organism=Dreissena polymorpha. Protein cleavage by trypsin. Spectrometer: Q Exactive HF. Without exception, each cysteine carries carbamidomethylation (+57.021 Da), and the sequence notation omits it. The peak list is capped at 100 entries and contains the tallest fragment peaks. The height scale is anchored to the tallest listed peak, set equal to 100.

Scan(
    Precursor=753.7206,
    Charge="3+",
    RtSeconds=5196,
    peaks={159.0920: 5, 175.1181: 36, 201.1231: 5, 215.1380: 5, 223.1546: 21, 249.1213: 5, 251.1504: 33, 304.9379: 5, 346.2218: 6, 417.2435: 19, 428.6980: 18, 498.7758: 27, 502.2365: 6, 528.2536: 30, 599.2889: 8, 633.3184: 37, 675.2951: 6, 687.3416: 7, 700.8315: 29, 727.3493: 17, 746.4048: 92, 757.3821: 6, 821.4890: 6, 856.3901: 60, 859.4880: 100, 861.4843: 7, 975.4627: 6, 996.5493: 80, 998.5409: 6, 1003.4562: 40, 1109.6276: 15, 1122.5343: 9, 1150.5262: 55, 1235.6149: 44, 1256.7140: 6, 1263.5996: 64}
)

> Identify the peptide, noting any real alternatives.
{"RQQDAQEFFLHLLSELER": 0.99}

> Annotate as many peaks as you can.
y1 175.1181, y3 417.2435, y5 633.3184, y6 746.4048, y7 859.4880, y8 996.5493, y8²⁺ 498.7758, y9 1109.6276, y10 1256.7140, b4 528.2536, b5 599.2889, b6 727.3493, b7 856.3901, b7²⁺ 428.6980, b8 1003.4562, b8²⁺ 502.2365, b9 1150.5262, b10 1263.5996, b11²⁺ 700.8315, b12²⁺ 757.3821, a8 975.4627, a9 1122.5343, a10 1235.6149, LS internal 201.1231, LH-CO internal 223.1546, LH internal 251.1504

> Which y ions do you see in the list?
y1, y3, y5, y6, y7, y8, y9 and y10.

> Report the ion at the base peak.
Assignment for m/z 859.4880: y7, i.e. the last 7 residues (LLSELER), charge 1+.

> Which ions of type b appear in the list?
b4, b5, b6, b7, b8, b9, b10, b11 and b12.